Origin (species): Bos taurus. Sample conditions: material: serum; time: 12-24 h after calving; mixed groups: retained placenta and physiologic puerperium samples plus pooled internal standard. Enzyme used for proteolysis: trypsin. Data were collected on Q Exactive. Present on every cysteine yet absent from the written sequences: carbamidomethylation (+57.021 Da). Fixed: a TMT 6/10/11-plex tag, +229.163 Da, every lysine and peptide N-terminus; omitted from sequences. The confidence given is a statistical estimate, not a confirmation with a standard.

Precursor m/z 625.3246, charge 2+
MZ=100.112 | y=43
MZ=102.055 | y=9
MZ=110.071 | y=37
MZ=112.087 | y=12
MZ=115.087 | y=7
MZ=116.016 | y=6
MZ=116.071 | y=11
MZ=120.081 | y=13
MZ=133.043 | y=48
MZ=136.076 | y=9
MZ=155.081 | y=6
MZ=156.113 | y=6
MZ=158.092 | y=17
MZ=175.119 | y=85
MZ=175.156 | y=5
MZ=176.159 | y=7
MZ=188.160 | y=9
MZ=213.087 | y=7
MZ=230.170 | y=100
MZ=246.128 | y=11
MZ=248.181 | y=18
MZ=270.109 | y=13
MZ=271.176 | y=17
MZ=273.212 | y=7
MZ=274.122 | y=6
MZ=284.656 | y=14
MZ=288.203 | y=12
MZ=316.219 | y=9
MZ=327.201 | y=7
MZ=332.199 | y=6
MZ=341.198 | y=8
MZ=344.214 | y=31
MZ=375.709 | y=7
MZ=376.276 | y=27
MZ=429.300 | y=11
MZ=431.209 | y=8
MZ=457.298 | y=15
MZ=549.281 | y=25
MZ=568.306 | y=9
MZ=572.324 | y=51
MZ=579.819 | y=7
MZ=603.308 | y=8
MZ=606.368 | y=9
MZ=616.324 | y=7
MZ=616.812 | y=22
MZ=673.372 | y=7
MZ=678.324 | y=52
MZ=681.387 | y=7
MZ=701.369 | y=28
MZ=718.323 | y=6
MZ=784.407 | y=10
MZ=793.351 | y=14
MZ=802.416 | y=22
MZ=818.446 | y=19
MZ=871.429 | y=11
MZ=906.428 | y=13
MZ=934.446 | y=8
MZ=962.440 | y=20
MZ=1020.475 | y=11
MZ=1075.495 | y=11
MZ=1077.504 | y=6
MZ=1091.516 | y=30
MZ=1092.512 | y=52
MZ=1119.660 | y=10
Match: NLDETCIR
Reliability: 99%
Alternatives: none
Formula: C48[13C]4H89N14[15N]O18S
Explained intensity: 59%
Bond coverage: 7 of 7
Species: Bos taurus
Observed mass: 1248.635 Da
Order taken from the database: none
Peak identities:
102.055,imm E
112.087,imm R-NH3
133.043,imm C(cam)
158.092,y(1)-NH3
175.119,y(1)
230.170,whole tag
246.128,CI-CO internal
271.176,y(2)-NH3
274.122,CI internal
288.203,y(2)
316.219,a(1)
344.214,b(1)
429.300,a(2)
431.209,y(3)-NH3
457.298,b(2)
549.281,y(4)
572.324,b(3)
616.324,prec-H2O(2+)
616.812,prec-NH3(2+)
673.372,a(4)
678.324,y(5)
701.369,b(4)
784.407,b(5)-H2O
793.351,y(6)
802.416,b(5)
906.428,y(7)
934.446,a(6)
962.440,b(6)